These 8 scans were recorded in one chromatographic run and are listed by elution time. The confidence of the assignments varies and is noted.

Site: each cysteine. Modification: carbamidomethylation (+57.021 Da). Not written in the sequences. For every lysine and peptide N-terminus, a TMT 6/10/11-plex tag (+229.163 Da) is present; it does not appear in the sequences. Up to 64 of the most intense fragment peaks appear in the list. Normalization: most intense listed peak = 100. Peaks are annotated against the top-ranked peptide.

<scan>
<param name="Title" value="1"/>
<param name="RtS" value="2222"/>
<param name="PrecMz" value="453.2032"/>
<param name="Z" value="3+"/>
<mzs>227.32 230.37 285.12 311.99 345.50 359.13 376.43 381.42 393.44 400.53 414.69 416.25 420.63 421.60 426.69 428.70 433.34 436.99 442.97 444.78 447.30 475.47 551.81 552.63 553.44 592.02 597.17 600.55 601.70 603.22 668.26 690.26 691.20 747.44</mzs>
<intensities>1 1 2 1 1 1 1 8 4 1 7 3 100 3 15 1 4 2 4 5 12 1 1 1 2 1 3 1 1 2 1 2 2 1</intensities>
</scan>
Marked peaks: 381.42 [y6^2], 420.63 [precursor-98^3], 442.97 [y3], 447.30 [precursor-18^3], 597.17 [b3], 690.26 [y5]
Best candidate: S[+79.9663]TVASCMHR
Posterior probability: 65%
Lower-ranked matches: ST[+79.9663]VASCMHR (30%)

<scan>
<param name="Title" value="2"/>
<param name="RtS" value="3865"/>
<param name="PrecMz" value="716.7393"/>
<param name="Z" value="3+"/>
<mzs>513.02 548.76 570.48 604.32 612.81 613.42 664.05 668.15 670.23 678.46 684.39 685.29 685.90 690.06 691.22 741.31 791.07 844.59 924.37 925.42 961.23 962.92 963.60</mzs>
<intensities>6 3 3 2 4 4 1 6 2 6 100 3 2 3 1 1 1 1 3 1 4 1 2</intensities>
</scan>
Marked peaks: 570.48 [y3], 612.81 [y7^2], 678.46 [b3-18], 684.39 [precursor-98^3], 924.37 [b5], 925.42 [b5+i]
Best candidate: ERT[+79.9663]LDEAPKPPK
Posterior probability: 90%
Monoisotopic mass: 2147.1960 Da

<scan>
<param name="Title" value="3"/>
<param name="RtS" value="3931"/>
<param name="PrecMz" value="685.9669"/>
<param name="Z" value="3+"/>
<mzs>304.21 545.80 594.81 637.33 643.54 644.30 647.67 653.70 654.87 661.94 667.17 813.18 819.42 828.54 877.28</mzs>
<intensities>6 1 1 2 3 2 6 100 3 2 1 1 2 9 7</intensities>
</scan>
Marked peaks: 304.21 [y2], 819.42 [y7], 877.28 [b13^2]
Best candidate: YY[+79.9663]GVSSRDAAEEDER
Posterior probability: 30%
Lower-ranked matches: YYGVSS[+79.9663]RDAAEEDER (25%); YYGVS[+79.9663]SRDAAEEDER (20%); Y[+79.9663]YGVSSRDAAEEDER (15%)

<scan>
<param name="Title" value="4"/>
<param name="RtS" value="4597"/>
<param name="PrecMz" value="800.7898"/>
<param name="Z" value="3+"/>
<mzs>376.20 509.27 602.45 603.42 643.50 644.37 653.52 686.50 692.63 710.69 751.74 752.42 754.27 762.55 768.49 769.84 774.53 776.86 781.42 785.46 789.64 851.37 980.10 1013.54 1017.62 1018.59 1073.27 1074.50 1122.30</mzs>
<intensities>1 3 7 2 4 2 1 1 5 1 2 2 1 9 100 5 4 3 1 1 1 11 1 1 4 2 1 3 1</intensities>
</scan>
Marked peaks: 509.27 [b5^2], 602.45 [y3], 603.42 [y3+i], 643.50 [y8-98^2], 692.63 [y8^2], 751.74 [y10-98^2], 752.42 [y4-17], 768.49 [precursor-98^3], 851.37 [b10-98^2], 1017.62 [b5], 1018.59 [b5+i], 1074.50 [b6]
Best candidate: DKVTDGISKS[+79.9663]PEK
Posterior probability: 80%
Lower-ranked matches: DKVTDGIS[+79.9663]KSPEK (10%)

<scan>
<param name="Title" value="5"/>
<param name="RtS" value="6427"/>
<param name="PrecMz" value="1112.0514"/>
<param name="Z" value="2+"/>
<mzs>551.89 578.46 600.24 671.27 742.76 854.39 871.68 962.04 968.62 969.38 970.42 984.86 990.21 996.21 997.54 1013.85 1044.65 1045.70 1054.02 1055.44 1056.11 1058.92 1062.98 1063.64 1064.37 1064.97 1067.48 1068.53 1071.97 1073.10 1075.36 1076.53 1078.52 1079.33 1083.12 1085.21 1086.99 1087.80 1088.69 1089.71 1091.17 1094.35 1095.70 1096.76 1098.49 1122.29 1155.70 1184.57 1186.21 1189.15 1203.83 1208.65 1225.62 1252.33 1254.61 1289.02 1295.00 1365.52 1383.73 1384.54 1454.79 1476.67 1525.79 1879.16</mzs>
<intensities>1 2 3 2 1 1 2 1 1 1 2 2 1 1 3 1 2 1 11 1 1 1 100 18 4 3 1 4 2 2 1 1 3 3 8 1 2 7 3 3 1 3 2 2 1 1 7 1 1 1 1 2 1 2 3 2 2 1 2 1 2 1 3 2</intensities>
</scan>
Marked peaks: 600.24 [b4-98], 671.27 [b5-98], 970.42 [b8-98], 997.54 [y7], 1062.98 [precursor-98^2], 1068.53 [b8], 1155.70 [y9], 1254.61 [y10], 1454.79 [y12], 1476.67 [b13-98], 1525.79 [y13]
Best candidate: DSVS[+79.9663]AAEVGTGQYATTK
Posterior probability: 60%
Lower-ranked matches: DS[+79.9663]VSAAEVGTGQYATTK (40%)

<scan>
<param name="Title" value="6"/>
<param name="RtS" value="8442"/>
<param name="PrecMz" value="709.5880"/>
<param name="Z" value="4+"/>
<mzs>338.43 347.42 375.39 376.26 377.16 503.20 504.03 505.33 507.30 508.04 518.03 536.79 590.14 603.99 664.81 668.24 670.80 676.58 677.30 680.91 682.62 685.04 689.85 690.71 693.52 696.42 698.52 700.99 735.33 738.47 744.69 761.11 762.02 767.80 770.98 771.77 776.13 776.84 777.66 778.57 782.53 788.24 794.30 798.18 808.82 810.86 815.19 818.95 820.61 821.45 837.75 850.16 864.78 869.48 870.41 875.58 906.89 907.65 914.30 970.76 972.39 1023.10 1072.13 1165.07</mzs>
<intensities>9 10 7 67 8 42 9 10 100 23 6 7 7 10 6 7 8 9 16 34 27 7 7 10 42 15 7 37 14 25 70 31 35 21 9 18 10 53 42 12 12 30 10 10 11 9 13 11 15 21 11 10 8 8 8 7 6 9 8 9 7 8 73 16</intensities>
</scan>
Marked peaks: 347.42 [y3^2], 376.26 [y1], 377.16 [y1+i], 505.33 [y6^2], 507.30 [y2], 693.52 [y3], 735.33 [y11^2], 770.98 [b12-98^2], 776.84 [b11^2], 818.95 [y12^2], 821.45 [b13-98^2], 864.78 [b14-98^2], 870.41 [b13^2], 1023.10 [b17-98^2], 1072.13 [b17^2], 1165.07 [b18^2]
Best candidate: IAELEEERS[+79.9663]QGSTSNSDWMK
Posterior probability: 45%
Lower-ranked matches: IAELEEERSQGS[+79.9663]TSNSDWMK (40%); IAELEEERSQGST[+79.9663]SNSDWMK (10%)

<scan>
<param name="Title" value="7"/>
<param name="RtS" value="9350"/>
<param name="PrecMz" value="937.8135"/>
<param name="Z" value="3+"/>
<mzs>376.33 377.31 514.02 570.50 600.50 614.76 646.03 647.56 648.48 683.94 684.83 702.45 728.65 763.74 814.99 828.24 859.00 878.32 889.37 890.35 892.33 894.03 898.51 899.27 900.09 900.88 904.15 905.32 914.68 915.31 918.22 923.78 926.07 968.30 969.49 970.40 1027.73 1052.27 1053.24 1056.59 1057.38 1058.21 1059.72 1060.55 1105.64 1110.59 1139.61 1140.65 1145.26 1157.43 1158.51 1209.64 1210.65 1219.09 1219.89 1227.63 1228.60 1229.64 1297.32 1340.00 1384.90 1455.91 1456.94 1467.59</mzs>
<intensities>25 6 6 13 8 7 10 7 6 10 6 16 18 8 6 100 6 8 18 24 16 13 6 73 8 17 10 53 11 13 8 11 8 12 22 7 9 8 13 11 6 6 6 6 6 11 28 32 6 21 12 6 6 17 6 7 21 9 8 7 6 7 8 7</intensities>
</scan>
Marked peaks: 376.33 [y1], 377.31 [y1+i], 570.50 [b9^2 or y8-18^2], 614.76 [y9^2], 683.94 [b12-18^2], 728.65 [b13^2], 828.24 [b15^2], 878.32 [b16^2], 889.37 [y6], 898.51 [b6], 905.32 [precursor-98^3], 969.49 [b7], 970.40 [b7+i], 1056.59 [y7], 1139.61 [b9], 1157.43 [y8], 1158.51 [y8+i], 1227.63 [y22^2], 1228.60 [y9], 1229.64 [y9+i], 1384.90 [b12], 1455.91 [b13]
Best candidate: QVQEAIAGISSAAQATS[+79.9663]PTDEAK
Posterior probability: 95%
Monoisotopic mass: 2810.4105 Da

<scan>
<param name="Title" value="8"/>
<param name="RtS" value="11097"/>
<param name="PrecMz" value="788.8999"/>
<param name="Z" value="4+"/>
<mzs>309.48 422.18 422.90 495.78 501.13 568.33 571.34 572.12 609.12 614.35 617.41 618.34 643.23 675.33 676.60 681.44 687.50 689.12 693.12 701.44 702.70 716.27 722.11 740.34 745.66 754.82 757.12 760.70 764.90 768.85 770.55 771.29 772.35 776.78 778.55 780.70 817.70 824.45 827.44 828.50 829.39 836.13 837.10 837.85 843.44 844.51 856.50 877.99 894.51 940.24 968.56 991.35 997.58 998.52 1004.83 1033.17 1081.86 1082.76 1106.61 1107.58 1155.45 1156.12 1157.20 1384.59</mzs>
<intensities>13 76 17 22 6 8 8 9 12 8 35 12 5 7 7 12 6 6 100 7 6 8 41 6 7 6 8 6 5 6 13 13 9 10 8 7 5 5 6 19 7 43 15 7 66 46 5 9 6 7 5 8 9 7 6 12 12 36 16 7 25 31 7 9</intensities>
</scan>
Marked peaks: 309.48 [y4^2], 422.18 [y6^2], 495.78 [y7^2], 617.41 [y4], 618.34 [y4+i], 643.23 [b13-98^2], 675.33 [b5], 693.12 [b14-98^2], 836.13 [y13^2], 843.44 [y6], 844.51 [y6+i], 968.56 [b18^2], 1033.17 [b20-98^2], 1081.86 [b20^2], 1106.61 [b21-98^2], 1155.45 [b21^2 or b22-98^2], 1384.59 [b14-98]
Best candidate: AVGSMPTAGS[+79.9663]AGSVPENLNLFPEPGSK
Posterior probability: 75%
Lower-ranked matches: AVGSMPT[+79.9663]AGSAGSVPENLNLFPEPGSK (10%); AVGSMPTAGSAGS[+79.9663]VPENLNLFPEPGSK (5%)

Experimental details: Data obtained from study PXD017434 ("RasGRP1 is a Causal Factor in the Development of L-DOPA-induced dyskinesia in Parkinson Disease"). The sample derives from Mus musculus. Sample conditions: material: striatum; treatment: L-DOPA; extract: phosphopeptide enrichment (Fe-NTA). The peptides result from digestion with trypsin. Recorded with CID fragmentation (instrument: Orbitrap Fusion). Low-resolution MS/MS; allow 0.5 m/z on fragment masses.